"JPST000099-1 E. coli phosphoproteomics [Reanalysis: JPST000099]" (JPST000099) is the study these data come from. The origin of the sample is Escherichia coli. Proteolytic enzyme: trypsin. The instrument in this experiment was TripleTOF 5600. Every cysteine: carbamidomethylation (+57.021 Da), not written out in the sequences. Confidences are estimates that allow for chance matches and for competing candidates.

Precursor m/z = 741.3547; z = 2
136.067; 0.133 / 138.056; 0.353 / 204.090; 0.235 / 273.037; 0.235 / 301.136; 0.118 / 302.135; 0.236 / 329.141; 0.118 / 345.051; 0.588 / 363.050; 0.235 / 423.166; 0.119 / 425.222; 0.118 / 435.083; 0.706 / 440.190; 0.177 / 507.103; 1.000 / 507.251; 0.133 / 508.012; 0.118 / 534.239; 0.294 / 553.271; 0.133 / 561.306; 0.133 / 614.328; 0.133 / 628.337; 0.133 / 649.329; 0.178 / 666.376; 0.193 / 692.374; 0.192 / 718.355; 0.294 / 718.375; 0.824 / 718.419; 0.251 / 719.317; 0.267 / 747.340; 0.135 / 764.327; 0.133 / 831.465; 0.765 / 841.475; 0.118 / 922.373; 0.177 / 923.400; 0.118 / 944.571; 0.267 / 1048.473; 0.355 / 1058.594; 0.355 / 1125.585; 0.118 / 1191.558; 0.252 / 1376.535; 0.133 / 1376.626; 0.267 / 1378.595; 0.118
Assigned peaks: y8 at 718.375, y9 at 831.465, y11 at 1058.594, b7 at 764.327, y13-H3PO4²⁺ at 628.337, b5-H3PO4 at 440.190, b6-H3PO4 at 553.271, precursor-H3PO4²⁺ at 692.374
Peptide candidates:
1. GAS[+79.9663]QNIIPSSTGAAK: 90%
Modifications: phosphorylation on S3; Theoretical neutral mass: 1480.6923 Da; Bonds covered: 3 of 14; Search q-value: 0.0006; Protein match: Glyceraldehyde-3-phosphate dehydrogenase A (gapA, P0A9B4); Stretches of unproven order: G1-Q4, N5-I6, P8-K15